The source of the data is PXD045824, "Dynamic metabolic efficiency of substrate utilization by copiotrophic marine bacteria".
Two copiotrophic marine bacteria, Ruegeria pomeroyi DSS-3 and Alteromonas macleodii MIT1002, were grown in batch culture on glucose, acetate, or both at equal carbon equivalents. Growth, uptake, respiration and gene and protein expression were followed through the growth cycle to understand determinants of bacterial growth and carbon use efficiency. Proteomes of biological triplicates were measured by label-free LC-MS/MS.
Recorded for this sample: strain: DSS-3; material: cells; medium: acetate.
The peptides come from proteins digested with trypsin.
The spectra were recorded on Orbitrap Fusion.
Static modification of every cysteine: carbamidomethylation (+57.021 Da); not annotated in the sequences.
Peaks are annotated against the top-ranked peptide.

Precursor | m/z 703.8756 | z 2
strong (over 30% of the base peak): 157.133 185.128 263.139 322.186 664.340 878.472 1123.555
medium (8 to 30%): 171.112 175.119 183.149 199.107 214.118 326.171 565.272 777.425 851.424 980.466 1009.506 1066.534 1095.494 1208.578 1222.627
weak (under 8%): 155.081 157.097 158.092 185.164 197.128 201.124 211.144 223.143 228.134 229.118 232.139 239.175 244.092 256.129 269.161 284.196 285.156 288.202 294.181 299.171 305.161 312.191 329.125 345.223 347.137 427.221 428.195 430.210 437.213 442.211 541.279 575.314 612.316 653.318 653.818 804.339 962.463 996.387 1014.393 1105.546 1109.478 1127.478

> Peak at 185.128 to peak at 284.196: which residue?
The observed gap, 99.068, agrees with the residue mass of valine (V), 99.068.

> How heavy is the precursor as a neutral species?
In daltons, 1405.737, from (m/z − 1.00728) × 2.

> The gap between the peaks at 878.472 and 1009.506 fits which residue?
Gap 131.034: methionine (M), residue mass 131.040.

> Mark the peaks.
175.12 → y1+
322.19 → y2+
437.21 → y3+
565.27 → y5+
664.34 → y6+
777.43 → y7+
878.47 → y8+
1009.51 → y9+
1066.53 → y10+
1123.56 → y11+
1222.63 → y12+
185.13 → b2+
284.20 → b3+
158.09 → y1-NH3+
305.16 → y2-NH3+
1105.55 → y11-H2O+
612.32 → b7-H2O+
157.13 → a2+
157.10 → VG internal
214.12 → VGG internal
228.13 → VGA internal
244.09 → GAD internal
347.14 → GGMT internal

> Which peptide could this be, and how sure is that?
ALVGGMTIVGADFR (very strong)

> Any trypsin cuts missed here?
Zero missed sites.